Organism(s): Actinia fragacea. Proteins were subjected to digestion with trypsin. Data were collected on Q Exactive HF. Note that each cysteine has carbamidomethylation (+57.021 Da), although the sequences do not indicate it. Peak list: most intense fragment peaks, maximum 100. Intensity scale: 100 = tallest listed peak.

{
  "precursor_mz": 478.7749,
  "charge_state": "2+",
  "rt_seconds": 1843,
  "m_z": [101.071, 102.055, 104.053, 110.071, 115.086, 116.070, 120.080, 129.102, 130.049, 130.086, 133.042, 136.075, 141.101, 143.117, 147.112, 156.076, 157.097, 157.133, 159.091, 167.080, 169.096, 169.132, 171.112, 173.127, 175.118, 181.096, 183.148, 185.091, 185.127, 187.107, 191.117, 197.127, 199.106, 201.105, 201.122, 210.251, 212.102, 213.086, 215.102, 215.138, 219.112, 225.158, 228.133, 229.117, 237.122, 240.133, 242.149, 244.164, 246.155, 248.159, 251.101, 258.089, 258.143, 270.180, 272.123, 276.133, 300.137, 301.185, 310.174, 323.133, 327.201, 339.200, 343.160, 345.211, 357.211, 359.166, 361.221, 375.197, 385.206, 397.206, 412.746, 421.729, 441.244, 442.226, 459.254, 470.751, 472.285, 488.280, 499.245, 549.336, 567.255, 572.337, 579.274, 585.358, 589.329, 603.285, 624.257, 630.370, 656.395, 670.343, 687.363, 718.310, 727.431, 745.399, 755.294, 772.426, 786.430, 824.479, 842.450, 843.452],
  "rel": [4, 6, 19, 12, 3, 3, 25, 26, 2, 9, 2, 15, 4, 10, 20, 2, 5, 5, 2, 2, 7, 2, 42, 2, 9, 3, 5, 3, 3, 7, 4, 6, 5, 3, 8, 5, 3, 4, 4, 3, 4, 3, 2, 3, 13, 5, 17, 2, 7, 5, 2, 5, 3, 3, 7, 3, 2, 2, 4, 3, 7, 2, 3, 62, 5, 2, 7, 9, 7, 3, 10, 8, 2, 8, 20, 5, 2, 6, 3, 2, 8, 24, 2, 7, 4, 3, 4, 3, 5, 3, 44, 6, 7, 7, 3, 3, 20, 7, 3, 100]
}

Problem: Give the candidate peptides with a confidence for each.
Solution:
1. IGVDINPTK [confident, 99%]

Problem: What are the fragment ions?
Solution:
* 129.102 = y1-H2O
* 130.086 = y1-NH3
* 143.117 = a2
* 147.112 = y1
* 157.097 = GV internal
* 171.112 = b2
* 181.096 = PT-H2O internal
* 187.107 = VD-CO internal
* 199.106 = PT internal
* 201.122 = DI-CO internal
* 212.102 = NP internal
* 215.102 = VD internal
* 228.133 = IN internal
* 229.117 = DI internal
* 248.159 = y2
* 270.180 = b3
* 272.123 = GVD internal
* 327.201 = y3-H2O
* 343.160 = DIN internal
* 345.211 = y3
* 357.211 = a4
* 385.206 = b4
* 441.244 = y4-H2O
* 442.226 = y4-NH3
* 459.254 = y4
* 572.337 = y5
* 670.343 = y6-NH3
* 687.363 = y6
* 786.430 = y7
* 843.452 = y8

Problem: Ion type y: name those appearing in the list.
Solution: y1, y2, y3, y4, y5, y6, y7 and y8.

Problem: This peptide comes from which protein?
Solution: S-(hydroxymethyl)glutathione dehydrogenase (LOC116288230, A0A6P8HDZ0, Actinia tenebrosa), residues 223 to 231.

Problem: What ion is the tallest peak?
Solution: That's y8 at m/z 843.452, in other words the last 8 residues (GVDINPTK), charge 1+.